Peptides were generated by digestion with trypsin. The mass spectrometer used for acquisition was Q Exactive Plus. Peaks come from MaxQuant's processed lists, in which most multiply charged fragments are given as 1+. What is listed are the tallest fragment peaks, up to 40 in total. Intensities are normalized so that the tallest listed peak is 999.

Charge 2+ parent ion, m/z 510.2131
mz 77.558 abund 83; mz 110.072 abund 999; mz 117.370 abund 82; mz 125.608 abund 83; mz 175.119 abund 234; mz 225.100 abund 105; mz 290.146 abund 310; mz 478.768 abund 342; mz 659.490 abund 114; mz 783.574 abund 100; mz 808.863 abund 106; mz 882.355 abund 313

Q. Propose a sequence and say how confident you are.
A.
#1 HSNEFDDR (99%)

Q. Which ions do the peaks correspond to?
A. 110.072: imm(H), 175.119: y1, 225.100: b2, 290.146: y2, 882.355: y7

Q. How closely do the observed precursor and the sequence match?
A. Calculation gives m/z 510.2125, hence an error of +1.2 ppm.

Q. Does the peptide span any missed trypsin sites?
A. None.